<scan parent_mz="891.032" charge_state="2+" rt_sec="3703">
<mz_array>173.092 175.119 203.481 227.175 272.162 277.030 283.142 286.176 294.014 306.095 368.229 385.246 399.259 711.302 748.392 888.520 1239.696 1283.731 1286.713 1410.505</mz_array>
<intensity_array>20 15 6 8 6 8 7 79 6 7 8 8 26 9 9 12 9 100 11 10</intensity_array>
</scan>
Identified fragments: y1 at 175.119 | y8 at 888.520 | y12 at 1283.731 | b2 at 173.092 | b3 at 286.176 | b4 at 399.259 | int. LL at 227.175 | int. ATV at 272.162 | int. PNA at 283.142 | int. IATV at 385.246
Proposed peptide: TALLVPNALIIATVTDR
Probability: 90%
Modifications: none | Chemical formula: C80H141N21O24 | Matched intensity: 77% | Bond coverage: 6 of 16 | From protein: GRAM domain-containing protein 2B (Gramd2b, Q6PEM6) | Protein's organism: Mus musculus | Precursor neutral mass: 1780.049 Da

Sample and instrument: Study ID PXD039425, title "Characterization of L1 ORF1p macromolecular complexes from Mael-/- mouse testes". Species of origin: Mus musculus. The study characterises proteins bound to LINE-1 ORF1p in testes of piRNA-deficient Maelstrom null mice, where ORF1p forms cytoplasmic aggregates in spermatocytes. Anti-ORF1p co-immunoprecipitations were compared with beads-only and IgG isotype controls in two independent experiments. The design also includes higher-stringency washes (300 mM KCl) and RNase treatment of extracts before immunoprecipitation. Recorded for this sample: strain: C57BL/6; material: testis extract; genotype: Mael knockout; time: 3 months of age; treatment: anti-ORF1p immunoprecipitation; rnase treatment: RNase A, T1 and I. Protein digestion was performed with trypsin. Peptides were fragmented with HCD and the spectra were recorded on Q Exactive.